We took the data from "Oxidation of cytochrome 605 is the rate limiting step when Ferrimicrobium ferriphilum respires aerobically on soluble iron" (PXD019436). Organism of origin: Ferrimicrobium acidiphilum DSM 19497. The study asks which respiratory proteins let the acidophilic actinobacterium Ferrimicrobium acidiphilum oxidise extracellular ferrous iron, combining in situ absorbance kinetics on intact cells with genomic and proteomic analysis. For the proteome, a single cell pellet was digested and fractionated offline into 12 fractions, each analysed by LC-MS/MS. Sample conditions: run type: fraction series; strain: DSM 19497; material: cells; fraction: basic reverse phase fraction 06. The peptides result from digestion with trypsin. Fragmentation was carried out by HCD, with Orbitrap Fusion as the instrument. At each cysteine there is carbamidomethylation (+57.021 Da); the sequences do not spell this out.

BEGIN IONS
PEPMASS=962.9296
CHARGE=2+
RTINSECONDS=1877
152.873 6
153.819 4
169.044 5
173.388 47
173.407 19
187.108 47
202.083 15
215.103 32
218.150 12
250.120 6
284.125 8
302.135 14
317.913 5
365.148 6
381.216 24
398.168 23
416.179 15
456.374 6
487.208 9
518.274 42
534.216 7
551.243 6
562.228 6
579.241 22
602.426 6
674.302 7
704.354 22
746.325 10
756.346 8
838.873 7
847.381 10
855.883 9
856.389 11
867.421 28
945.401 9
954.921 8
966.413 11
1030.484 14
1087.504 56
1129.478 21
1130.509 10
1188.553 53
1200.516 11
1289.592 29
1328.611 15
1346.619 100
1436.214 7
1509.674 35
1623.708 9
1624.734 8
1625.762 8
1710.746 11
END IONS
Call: DVSNYGTTGYYWHYAK
Confidence: secure
Mods: none | Chemical formula: C90H117N21O27 | Precursor error: +1.0 ppm | Share of listed intensity explained: 74% | Bonds covered: 13 of 15 | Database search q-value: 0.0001 | Taxon: Ferrimicrobium acidiphilum | Stretches of unproven order: D1-V2, A15-K16
Ions assigned:
218.15  y2
381.22  y3
518.27  y4
704.35  y5
867.42  y6
1030.48  y7
1087.50  y8
1188.55  y9
1289.59  y10
1346.62  y11
1509.67  y12
1623.71  y13
1710.75  y14
855.88  y14++
215.10  b2
302.14  b3
416.18  b4
579.24  b5
1328.61  y11-H2O
847.38  y14-NH3++
284.13  b3-H2O
398.17  b4-H2O
187.11  a2
551.24  a5
202.08  internal-SN
365.15  internal-SNY
487.21  internal-YWH
856.39  y14++ isotope